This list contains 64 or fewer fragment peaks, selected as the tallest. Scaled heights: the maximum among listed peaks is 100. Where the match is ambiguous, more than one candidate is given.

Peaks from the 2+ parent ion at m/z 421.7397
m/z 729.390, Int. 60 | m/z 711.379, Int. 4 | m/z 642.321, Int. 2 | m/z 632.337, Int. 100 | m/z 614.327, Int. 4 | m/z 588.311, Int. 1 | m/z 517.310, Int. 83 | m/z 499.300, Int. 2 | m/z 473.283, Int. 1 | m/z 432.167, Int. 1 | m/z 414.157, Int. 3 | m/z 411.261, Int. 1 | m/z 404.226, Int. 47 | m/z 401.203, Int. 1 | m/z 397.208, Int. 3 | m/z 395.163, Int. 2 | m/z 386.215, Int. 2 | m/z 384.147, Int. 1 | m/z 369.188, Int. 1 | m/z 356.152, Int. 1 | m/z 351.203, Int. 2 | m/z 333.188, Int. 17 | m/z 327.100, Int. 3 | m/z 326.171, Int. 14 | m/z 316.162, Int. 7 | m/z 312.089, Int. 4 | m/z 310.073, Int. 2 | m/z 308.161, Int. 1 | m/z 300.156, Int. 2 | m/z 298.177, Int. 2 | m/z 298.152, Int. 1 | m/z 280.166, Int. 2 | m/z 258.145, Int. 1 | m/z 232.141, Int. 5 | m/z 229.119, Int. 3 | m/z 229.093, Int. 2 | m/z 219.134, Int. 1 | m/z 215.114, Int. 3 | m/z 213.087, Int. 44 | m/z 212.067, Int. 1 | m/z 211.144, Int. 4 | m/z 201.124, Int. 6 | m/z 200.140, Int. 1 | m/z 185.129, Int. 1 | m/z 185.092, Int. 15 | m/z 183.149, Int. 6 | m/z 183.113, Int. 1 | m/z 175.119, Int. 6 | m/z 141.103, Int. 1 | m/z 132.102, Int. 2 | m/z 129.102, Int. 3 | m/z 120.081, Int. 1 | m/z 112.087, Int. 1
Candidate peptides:
1. LPDLATGR	99%
Molecular formula: C36H63N11O12; Theoretical neutral mass: 841.4658 Da; Error: -1.1 ppm; Bonds covered: 7 of 7
Ion assignments:
112.087: imm R-NH3
175.119: y1
183.149: a2
185.092: internal PD-CO
185.129: internal LA
201.124: internal DL-CO
211.144: b2
213.087: internal PD
215.114: y2-NH3
229.119: internal DL
232.141: y2
298.177: a3
300.156: internal DLA
308.161: b3-H2O
316.162: y3-NH3
326.171: b3
333.188: y3
386.215: y4-H2O
397.208: internal PDLA
401.203: internal DLAT
404.226: y4
499.300: y5-H2O
517.310: y5
614.327: y6-H2O
632.337: y6
711.379: y7-H2O
729.390: y7

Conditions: The sample analysed here came from Caenorhabditis elegans. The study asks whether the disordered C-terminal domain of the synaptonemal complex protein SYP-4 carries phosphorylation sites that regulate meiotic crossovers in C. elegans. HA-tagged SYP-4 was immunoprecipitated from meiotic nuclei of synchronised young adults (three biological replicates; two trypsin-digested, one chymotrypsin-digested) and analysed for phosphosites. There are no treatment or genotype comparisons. Experimental condition: strain: syp-4::ha(ie29); gfp::cosa-1(meIs8); genotype: HA-tagged SYP-4, GFP-tagged COSA-1; material: meiotic nuclei from germline; time: young adult (48 hours after L1); medium: peptone-enriched nematode growth medium with E. coli OP50; treatment: bait: anti-HA antibody (SYP-4::HA); extract: anti-HA immunoprecipitation, in-gel digestion. The proteins underwent chymotrypsin digestion.